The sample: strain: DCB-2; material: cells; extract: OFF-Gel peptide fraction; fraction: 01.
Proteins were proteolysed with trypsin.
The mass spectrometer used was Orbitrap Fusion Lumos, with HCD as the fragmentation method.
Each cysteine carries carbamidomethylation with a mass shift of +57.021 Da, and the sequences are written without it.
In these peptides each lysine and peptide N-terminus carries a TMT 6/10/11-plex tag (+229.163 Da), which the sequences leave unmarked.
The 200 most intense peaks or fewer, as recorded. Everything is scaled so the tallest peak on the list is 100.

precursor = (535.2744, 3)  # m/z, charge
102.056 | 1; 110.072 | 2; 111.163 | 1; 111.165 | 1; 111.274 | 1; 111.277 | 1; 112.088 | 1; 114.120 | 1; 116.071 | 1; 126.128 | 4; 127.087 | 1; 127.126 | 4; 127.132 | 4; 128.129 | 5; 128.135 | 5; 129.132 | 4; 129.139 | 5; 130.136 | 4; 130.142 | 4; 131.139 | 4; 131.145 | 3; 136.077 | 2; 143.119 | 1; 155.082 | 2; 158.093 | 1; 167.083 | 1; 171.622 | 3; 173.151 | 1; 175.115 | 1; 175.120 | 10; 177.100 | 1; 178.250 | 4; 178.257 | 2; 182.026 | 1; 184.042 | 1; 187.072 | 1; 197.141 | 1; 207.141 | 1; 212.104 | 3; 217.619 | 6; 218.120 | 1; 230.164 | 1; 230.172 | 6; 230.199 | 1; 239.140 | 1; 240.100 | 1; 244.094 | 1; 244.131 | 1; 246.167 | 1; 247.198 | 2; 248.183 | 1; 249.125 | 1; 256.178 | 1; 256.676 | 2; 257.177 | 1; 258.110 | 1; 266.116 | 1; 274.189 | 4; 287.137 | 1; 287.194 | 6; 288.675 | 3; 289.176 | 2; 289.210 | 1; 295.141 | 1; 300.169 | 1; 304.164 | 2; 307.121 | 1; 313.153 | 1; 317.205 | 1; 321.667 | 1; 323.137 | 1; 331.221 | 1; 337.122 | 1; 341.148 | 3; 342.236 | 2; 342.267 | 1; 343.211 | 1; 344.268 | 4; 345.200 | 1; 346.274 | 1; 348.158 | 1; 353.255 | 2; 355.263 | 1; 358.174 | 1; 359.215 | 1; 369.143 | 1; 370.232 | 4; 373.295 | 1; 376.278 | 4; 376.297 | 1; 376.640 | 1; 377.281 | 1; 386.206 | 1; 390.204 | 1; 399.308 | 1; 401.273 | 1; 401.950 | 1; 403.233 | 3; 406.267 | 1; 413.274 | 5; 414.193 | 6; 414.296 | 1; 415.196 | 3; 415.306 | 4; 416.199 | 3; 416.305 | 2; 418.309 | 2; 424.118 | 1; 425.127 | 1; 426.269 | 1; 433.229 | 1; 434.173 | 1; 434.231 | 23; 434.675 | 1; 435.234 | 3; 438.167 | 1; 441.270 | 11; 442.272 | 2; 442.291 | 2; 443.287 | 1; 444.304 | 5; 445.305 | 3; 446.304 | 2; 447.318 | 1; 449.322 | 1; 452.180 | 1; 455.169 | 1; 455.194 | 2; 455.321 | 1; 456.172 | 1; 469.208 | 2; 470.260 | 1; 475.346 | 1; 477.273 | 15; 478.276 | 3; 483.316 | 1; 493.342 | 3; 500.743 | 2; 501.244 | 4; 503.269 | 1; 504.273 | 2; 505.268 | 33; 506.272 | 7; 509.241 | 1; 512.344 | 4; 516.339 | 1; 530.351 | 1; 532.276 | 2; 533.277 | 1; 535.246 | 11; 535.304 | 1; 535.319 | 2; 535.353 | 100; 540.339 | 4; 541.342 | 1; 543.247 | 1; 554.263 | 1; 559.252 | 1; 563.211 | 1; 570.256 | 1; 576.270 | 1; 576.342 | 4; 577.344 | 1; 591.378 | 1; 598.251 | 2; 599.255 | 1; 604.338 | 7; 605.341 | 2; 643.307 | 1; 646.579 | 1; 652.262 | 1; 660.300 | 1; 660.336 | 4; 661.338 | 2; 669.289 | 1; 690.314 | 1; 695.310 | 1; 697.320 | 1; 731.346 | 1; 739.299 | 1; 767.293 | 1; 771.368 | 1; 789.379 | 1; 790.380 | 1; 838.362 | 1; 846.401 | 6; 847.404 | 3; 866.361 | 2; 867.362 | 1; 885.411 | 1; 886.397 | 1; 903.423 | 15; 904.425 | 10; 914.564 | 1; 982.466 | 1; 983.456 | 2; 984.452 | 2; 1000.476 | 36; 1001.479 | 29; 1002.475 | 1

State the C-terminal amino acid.
Arginine, written R.

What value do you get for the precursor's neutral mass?
1602.801 Da, found by subtracting 1.00728 from the m/z and multiplying the difference by 3.

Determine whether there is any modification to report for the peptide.
Yes, namely oxidation on M2.

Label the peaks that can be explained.
175.120 (y1), 304.164 (y2), 403.233 (y3), 532.276 (y4), 660.336 (y5), 789.379 (y6), 846.401 (y7), 903.423 (y8), 1000.476 (y9), 500.743 (y9 2+), 287.194 (b1), 434.231 (b2), 505.268 (b3), 604.338 (b4), 158.093 (y1-NH3), 287.137 (y2-NH3), 386.206 (y3-NH3), 643.307 (y5-NH3), 321.667 (y5-H2O 2+), 771.368 (y6-H2O), 885.411 (y8-H2O), 886.397 (y8-NH3), 982.466 (y9-H2O), 983.456 (y9-NH3), 370.232 (b2-CH4SO), 441.270 (b3-CH4SO), 540.339 (b4-CH4SO), 477.273 (a3), 576.342 (a4), 127.087 (internal PG-CO), 155.082 (internal PG), 187.072 (internal GE), 212.104 (internal PGG), 240.100 (internal EQ-H2O), 244.094 (internal GGE), 258.110 (internal EQ), 341.148 (internal PGGE), 469.208 (internal PGGEQ), 598.251 (internal PGGEQE), 102.056 (imm E), 112.088 (imm R-NH3), 230.172 (cleaved tag), 126.128 (reporter ion), 127.126 (reporter ion), 127.132 (reporter ion), 128.129 (reporter ion), 128.135 (reporter ion), 129.132 (reporter ion), 129.139 (reporter ion), 130.136 (reporter ion), 130.142 (reporter ion), 131.139 (reporter ion), 131.145 (reporter ion), 435.234 (b2 M+1), 442.272 (b3-CH4SO M+1), 478.276 (a3 M+1), 506.272 (b3 M+1), 533.277 (y4 M+1), 541.342 (b4-CH4SO M+1), 577.344 (a4 M+1), 599.255 (internal PGGEQE M+1), 605.341 (b4 M+1), 661.338 (y5 M+1), 790.380 (y6 M+1), 847.404 (y7 M+1), 904.425 (y8 M+1), 984.452 (y9-NH3 M+1), 1001.479 (y9 M+1), 1002.475 (y9 M+2)

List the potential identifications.
GM[Oxidation]AVPGGEQEVER
Estimated confidence: 99%

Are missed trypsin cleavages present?
Missed cleavages: none.